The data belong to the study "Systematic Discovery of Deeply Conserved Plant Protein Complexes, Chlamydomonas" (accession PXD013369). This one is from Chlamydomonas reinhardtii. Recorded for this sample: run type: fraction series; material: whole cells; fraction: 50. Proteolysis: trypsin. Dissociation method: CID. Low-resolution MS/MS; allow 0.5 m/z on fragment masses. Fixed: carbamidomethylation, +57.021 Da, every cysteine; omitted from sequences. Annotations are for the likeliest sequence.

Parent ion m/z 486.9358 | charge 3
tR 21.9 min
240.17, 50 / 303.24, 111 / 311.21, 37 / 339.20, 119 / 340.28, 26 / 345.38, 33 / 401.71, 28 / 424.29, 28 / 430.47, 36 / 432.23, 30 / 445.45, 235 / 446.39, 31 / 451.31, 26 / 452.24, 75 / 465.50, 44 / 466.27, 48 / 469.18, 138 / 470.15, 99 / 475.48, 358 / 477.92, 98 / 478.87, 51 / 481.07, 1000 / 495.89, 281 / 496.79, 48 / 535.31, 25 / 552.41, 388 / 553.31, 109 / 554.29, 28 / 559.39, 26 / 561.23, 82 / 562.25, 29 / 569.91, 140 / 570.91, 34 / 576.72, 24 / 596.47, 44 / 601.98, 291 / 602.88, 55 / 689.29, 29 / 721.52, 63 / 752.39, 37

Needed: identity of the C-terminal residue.
Arginine, R.

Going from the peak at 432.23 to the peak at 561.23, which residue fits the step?
The gap amounts to 129.00; the matching residue is glutamate (E) at residue mass 129.04.

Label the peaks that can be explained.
[(303.24, "y2"), (432.23, "y3"), (561.23, "y4"), (689.29, "y5"), (445.45, "y7++"), (495.89, "y8++"), (552.41, "y9++"), (601.98, "y10++"), (469.18, "b4"), (339.20, "b3-NH3"), (451.31, "b4-H2O"), (452.24, "b4-NH3"), (752.39, "b7-H2O"), (569.91, "b10-H2O++"), (481.07, "p-H2O+++"), (562.25, "y4 isotope")]

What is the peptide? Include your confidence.
QQVLTSLKEEQR, probability 99%